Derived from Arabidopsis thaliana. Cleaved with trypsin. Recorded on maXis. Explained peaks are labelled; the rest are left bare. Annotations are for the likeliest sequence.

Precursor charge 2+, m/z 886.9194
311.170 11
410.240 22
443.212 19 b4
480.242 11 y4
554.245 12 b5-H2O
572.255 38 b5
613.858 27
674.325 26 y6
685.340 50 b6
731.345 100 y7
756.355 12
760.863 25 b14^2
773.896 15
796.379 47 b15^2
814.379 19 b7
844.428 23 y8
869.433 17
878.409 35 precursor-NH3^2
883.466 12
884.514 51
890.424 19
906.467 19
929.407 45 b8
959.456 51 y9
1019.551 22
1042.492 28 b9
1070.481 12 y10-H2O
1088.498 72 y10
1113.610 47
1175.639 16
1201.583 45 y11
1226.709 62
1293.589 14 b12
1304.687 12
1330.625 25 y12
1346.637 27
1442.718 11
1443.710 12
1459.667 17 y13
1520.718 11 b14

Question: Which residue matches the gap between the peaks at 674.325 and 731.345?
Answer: The gap comes to 57.020. The residue that fits is glycine (G), residue mass 57.021.

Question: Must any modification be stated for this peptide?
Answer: None.

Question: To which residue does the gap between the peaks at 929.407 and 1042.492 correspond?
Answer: The two peaks differ by 113.085; this matches leucine or isoleucine (L/I), residue mass 113.084.

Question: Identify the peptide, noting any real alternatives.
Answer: ALEEEIEDIGGHLNAY
ID confidence: near certain, 99%
Alternative assignments: none found

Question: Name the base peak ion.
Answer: What appears at m/z 731.345 is y7, namely the last 7 residues (GGHLNAY), charge 1+.

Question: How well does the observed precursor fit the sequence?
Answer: Referenced to the computed m/z of 886.9205, the error is -1.2 ppm.

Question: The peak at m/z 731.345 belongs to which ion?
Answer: m/z 731.345 is y7: the last 7 residues (GGHLNAY), charge 1+.

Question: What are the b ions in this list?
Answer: b4, b5, b6, b7, b8, b9, b12, b14 and b15.